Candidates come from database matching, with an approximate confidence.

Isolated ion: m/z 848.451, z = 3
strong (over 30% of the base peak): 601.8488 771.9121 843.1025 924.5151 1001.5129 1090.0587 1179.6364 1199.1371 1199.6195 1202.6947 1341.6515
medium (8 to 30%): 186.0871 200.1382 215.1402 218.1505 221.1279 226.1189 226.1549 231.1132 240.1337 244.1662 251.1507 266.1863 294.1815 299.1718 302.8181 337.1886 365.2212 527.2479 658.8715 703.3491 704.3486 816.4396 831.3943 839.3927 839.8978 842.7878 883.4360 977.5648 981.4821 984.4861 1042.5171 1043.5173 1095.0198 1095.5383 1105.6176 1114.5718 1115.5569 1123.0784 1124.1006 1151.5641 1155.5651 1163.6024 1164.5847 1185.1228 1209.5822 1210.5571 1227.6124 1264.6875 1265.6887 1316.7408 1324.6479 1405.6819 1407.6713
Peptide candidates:
1. NALNGIRFDPENPQTLRLEFAK, probability 0.90
Modifications: none
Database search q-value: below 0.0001
Protein: RNA-binding protein with multiple splicing 2 (Rbpms2, Q8VC52)
Position in protein: 80-101
Neutral mass: 2542.331 Da
Ion assignments:
ion	m/z
b2	186.09
y2-H2O	200.14
TL internal	215.14
y2	218.15
PQ internal	226.12
b3	299.17
y3	365.22
y10++	601.85
y11++	658.87
y13++	771.91
p-NH3+++	842.79
y8	977.56
b9-NH3	984.49
b9	1001.51
b19++	1090.06
y9	1105.62
y19-NH3++	1114.57
y19++	1123.08
b20++	1163.60
y20++	1179.64
b21++	1199.14
a11	1199.62
y10	1202.69
b11-H2O	1209.58
b11	1227.61
y11	1316.74
b12-NH3	1324.65
b12	1341.65

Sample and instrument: This sample is of Mus musculus origin. The sample: strain: NRAS-mutated mouse melanoma cells; material: cultured melanoma cells; medium: HAM F-12 with 10% fetal bovine serum; extract: anti-ARAF immunoprecipitation, on-bead tryptic digest. Enzymatic digestion was performed using trypsin. Fragmentation by HCD; spectra measured on Q Exactive HF-X.